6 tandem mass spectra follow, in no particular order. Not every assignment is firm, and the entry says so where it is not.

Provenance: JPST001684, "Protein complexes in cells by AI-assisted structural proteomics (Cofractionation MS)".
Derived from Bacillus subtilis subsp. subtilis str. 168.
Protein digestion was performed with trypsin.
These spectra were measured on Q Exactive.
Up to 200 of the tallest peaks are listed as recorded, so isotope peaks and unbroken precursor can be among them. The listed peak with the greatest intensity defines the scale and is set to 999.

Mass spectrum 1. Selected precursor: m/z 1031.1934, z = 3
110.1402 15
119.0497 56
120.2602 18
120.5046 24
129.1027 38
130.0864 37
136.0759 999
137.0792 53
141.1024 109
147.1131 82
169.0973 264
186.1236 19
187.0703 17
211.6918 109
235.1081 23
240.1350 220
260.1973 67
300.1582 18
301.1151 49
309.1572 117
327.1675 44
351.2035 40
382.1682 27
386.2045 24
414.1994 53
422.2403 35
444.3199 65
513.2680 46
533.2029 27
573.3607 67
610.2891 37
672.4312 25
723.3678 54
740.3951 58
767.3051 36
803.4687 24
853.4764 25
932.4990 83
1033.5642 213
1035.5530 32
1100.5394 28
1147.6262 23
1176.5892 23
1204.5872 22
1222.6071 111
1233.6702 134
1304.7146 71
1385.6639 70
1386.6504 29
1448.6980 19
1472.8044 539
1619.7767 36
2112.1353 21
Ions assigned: 129.1027 -> y1-H2O | 130.0864 -> y1-NH3 | 136.0759 -> imm Y | 137.0792 -> imm Y isotope | 141.1024 -> AP-CO internal | 147.1131 -> y1 | 169.0973 -> AP internal | 187.0703 -> GE internal | 235.1081 -> AY internal | 240.1350 -> APA internal | 260.1973 -> y2 | 300.1582 -> GEI internal | 301.1151 -> b4 | 327.1675 -> PAAS internal | 386.2045 -> a5 | 414.1994 -> b5 | 444.3199 -> y4 | 513.2680 -> b6 | 573.3607 -> y5 | 610.2891 -> b7-NH3 | 672.4312 -> y6 | 723.3678 -> b8-NH3 | 740.3951 -> b8 | 803.4687 -> y7 | 853.4764 -> b9 | 1033.5642 -> y9 | 1176.5892 -> y23^2+ | 1204.5872 -> b14-H2O | 1222.6071 -> b14 | 1233.6702 -> y11 | 1304.7146 -> y12 | 1385.6639 -> b15 | 1472.8044 -> y14 | 1619.7767 -> b17
Top candidate: GGGEIVNLLGN[Ammonia-loss]GSAYYAPAASLTEMVEAILK, probability 70%; or something else, probability 30%

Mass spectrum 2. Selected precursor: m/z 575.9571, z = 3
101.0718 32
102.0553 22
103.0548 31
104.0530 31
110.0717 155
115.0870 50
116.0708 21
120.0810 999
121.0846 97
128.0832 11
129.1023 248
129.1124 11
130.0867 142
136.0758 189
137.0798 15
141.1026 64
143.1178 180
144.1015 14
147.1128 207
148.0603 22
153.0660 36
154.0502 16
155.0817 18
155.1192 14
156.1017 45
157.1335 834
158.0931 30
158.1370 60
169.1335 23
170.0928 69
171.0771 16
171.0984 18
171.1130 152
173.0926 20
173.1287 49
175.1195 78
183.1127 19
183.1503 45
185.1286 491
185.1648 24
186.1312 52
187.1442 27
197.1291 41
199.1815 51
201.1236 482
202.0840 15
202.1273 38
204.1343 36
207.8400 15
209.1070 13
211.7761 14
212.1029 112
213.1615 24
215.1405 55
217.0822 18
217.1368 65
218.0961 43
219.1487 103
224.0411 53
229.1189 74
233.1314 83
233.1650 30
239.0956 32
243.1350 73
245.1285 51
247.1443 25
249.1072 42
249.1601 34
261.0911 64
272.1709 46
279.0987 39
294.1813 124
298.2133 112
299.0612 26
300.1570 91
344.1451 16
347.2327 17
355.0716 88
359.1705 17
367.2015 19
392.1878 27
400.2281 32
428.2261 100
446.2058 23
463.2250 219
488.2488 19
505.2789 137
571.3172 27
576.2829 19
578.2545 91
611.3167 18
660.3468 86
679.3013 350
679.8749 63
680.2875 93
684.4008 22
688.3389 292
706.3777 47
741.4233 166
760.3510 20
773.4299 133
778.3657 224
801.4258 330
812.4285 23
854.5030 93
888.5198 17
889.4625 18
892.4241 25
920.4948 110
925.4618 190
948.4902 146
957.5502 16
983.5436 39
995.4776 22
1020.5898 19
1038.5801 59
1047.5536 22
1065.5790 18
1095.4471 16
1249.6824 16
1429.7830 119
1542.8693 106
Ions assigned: 120.0810 -> imm F | 121.0846 -> imm F isotope | 129.1124 -> imm R | 136.0758 -> imm Y | 137.0798 -> imm Y isotope | 158.0931 -> y1-NH3 | 175.1195 -> y1 | 245.1285 -> y2-NH3 | 400.2281 -> a4 | 428.2261 -> b4 | 446.2058 -> y4-NH3 | 463.2250 -> y4 | 578.2545 -> y5 | 660.3468 -> a6 | 679.3013 -> y6 | 688.3389 -> b6 | 760.3510 -> y7-H2O | 773.4299 -> a7 | 778.3657 -> y7 | 801.4258 -> b7 | 920.4948 -> a8 | 948.4902 -> b8 | 1047.5536 -> b9
Top candidate: DRGVPYLFVTN[Deamidated]NSSR, probability 98%
PTMs: deamidation on N11 | Mass error: +0.7 ppm | Cleavages seen: 8 of 14 | Residues the ladder does not order: D1-V4, P5-Y6, N12-S14

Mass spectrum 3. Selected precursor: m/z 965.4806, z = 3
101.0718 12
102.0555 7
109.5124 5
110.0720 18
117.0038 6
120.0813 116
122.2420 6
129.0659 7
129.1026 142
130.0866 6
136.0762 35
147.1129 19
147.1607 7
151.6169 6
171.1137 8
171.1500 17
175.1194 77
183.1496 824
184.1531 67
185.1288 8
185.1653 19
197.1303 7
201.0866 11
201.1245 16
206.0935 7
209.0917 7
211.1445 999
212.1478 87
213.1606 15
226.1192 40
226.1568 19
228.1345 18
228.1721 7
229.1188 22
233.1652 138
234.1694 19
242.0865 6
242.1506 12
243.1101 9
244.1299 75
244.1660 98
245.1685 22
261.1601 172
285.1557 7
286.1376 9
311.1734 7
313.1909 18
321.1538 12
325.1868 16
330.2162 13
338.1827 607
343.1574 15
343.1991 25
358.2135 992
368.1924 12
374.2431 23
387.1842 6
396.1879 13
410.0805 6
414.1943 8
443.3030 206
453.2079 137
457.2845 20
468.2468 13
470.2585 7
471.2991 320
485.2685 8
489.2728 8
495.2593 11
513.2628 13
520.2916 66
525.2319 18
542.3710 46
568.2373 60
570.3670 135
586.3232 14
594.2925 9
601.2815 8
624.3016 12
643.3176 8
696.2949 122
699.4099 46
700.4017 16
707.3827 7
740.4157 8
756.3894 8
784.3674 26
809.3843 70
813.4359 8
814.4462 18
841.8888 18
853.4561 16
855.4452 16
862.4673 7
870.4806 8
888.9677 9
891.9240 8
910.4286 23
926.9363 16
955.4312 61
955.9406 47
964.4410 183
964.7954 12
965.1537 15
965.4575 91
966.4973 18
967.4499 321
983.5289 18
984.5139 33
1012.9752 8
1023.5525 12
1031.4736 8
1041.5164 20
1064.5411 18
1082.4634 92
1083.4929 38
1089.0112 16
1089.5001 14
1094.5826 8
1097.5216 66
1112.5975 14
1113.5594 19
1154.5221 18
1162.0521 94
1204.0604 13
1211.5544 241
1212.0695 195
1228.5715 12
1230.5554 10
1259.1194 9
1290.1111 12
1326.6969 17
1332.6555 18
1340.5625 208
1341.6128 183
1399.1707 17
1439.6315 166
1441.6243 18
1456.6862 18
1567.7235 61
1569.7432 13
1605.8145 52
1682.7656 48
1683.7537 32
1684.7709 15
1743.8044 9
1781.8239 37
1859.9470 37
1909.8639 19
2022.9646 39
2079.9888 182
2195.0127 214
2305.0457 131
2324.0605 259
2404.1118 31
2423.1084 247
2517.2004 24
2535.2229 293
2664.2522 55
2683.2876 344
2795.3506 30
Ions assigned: no assignments
Top candidate: unassigned

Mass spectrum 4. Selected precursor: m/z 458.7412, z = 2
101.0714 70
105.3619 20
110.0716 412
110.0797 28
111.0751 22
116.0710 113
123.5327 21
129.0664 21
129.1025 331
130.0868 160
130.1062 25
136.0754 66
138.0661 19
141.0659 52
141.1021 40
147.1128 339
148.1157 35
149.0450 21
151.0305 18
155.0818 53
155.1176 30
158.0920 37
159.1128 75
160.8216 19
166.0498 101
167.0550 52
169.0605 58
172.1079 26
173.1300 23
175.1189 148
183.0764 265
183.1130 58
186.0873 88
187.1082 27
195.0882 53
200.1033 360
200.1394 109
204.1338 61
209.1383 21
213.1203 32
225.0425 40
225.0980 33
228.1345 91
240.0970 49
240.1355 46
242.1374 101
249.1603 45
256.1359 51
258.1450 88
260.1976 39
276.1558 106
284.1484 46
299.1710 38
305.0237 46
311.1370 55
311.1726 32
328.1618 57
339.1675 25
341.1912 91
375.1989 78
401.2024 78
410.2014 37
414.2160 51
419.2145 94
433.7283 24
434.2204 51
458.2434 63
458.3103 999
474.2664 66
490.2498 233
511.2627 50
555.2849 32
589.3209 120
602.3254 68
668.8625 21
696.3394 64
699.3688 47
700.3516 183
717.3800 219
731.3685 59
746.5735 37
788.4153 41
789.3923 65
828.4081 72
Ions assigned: 101.0714 -> imm Q | 129.1025 -> y1-H2O | 130.0868 -> y1-NH3 | 130.1062 -> y1-H2O isotope | 147.1128 -> y1 | 148.1157 -> y1 isotope | 172.1079 -> a2 | 183.0764 -> b2-NH3 | 200.1033 -> b2 | 200.1394 -> QV-CO internal | 228.1345 -> QV internal | 258.1450 -> y2-H2O | 276.1558 -> y2 | 299.1710 -> QVA internal | 311.1370 -> b3-NH3 | 328.1618 -> b3 | 401.2024 -> y3-H2O | 410.2014 -> b4-NH3 | 414.2160 -> y7-H2O^2+ | 419.2145 -> y3 | 490.2498 -> y4 | 589.3209 -> y5 | 699.3688 -> y6-H2O | 700.3516 -> y6-NH3 | 717.3800 -> y6 | 828.4081 -> y7-NH3
Top candidate: AQQVAE[Methyl]EK, probability 90%
PTMs: methylation on E6 | Mass error: +1.8 ppm | Cleavages seen: 6 of 7 | Residues the ladder does not order: A1-Q2

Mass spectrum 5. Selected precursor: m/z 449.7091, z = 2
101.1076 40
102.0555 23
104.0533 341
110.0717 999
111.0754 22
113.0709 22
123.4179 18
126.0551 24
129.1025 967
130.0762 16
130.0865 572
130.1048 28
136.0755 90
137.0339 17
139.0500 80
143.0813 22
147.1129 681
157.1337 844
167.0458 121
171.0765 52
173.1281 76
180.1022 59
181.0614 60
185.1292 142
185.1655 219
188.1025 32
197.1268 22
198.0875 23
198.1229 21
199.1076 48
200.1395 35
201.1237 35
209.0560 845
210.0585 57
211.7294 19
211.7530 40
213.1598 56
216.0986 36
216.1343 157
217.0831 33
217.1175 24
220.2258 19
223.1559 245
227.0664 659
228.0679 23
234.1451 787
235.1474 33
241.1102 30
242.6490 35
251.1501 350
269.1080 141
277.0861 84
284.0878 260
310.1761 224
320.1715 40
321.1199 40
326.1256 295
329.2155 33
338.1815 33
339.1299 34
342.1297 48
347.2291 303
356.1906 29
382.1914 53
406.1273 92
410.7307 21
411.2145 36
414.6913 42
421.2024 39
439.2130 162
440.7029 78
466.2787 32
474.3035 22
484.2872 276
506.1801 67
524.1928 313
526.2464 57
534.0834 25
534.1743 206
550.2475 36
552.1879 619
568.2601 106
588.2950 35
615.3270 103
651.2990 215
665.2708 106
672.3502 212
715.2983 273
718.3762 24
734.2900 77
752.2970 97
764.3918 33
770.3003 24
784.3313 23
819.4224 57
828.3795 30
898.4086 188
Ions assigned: 101.1076 -> imm K | 102.0555 -> a1 | 104.0533 -> imm M | 110.0717 -> imm H | 111.0754 -> imm H isotope | 129.1025 -> y1-H2O | 130.0865 -> y1-NH3 | 130.1048 -> y1-H2O isotope | 147.1129 -> y1 | 173.1281 -> IS-CO internal | 201.1237 -> IS internal | 209.0560 -> b2-H2O | 210.0585 -> b2-H2O isotope | 216.1343 -> y2-H2O | 217.1175 -> y2-NH3 | 223.1559 -> HI-CO internal | 227.0664 -> b2 | 228.0679 -> b2 isotope | 234.1451 -> y2 | 235.1474 -> y2 isotope | 241.1102 -> MH-CO internal | 242.6490 -> y4^2+ | 251.1501 -> HI internal | 269.1080 -> MH internal | 284.0878 -> b3 | 320.1715 -> HIS-H2O internal | 326.1256 -> GMH internal | 329.2155 -> y3-H2O | 338.1815 -> HIS internal | 347.2291 -> y3 | 382.1914 -> MHI internal | 439.2130 -> GMHI internal | 440.7029 -> precursor-H2O^2+ | 466.2787 -> y4-H2O | 484.2872 -> y4 | 524.1928 -> a5 | 534.1743 -> b5-H2O | 552.1879 -> b5 | 615.3270 -> y5 | 665.2708 -> b6 | 672.3502 -> y6 | 734.2900 -> b7-H2O | 752.2970 -> b7 | 898.4086 -> precursor
Top candidate: EN[Ammonia-loss]GMHISK, probability 75%; or something else, probability 25%

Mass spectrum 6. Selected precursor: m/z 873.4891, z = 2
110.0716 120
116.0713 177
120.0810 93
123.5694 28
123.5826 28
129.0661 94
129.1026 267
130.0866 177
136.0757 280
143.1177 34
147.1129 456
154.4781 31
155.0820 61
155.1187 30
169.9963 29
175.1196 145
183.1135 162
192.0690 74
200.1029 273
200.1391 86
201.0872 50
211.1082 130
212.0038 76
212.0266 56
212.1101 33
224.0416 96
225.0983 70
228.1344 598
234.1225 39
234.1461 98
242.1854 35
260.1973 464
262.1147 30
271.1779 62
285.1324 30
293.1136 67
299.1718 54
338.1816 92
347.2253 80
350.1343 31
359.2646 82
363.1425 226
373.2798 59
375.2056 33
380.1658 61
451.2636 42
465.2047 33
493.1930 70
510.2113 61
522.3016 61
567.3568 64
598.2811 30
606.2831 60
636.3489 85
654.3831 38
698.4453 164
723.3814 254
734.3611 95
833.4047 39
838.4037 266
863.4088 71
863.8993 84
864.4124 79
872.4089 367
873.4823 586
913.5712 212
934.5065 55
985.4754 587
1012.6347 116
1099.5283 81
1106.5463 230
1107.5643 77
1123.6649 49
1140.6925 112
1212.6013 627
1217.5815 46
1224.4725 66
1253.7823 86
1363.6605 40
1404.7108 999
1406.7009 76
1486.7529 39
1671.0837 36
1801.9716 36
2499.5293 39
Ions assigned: 129.1026 -> y1-H2O | 130.0866 -> y1-NH3 | 136.0757 -> imm Y | 147.1129 -> y1 | 242.1854 -> y2-H2O | 260.1973 -> y2 | 350.1343 -> b3 | 373.2798 -> y3 | 493.1930 -> b4 | 606.2831 -> b5 | 698.4453 -> y6 | 833.4047 -> b7 | 873.4823 -> precursor^2+ | 913.5712 -> y8 | 1012.6347 -> y9 | 1123.6649 -> y10-NH3 | 1140.6925 -> y10 | 1253.7823 -> y11
Top candidate: EGYE[Methyl]LQVSKPEVIIK, probability 50%; or E[Methyl]GYELQVSKPEVIIK, probability 40%
Too few site-determining ions to place the modification firmly.